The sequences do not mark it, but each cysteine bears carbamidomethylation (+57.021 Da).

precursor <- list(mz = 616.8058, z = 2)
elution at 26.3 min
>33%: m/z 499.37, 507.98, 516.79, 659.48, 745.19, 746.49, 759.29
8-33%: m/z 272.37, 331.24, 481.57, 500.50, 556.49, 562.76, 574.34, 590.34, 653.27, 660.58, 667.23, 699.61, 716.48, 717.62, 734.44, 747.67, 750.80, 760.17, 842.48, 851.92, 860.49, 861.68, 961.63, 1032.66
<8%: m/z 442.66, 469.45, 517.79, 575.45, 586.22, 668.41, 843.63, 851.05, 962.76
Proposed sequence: SLATNSCPNIR
Confidence in the match: 99%
Mods: only the fixed ones
Calculated mass: 1231.5979 Da
Share of listed intensity explained: 56%
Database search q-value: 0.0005
Source protein: Bactericidal permeability-increasing protein (BPIFCB, A0A8V0YZ43)
Measured neutral mass: 1231.597 Da
Order taken from the database: S1-L2, P8-R11
Fragment ions: 499.37 y(4), 659.48 y(5), 746.49 y(6), 860.49 y(7), 961.63 y(8), 481.57 y(8)++, 1032.66 y(9), 516.79 y(9)++, 272.37 b(3), 574.34 b(6), 734.44 b(7), 842.48 y(7)-H2O, 507.98 y(9)-H2O++, 469.45 b(5)-H2O, 716.48 b(7)-H2O, 500.50 y(4) isotope, 660.58 y(5) isotope, 747.67 y(6) isotope, 861.68 y(7) isotope, 962.76 y(8) isotope

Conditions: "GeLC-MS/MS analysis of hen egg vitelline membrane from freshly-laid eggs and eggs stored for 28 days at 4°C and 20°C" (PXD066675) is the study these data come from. The biological material was derived from Gallus gallus. Conditions of this sample: strain: Lohmann Tradition laying hens; material: egg vitelline membrane; time: 28 days storage; treatment: storage at 20 °C. Digestion: trypsin. These spectra were measured on LTQ Orbitrap Velos. Fragment tolerance: 0.5 m/z.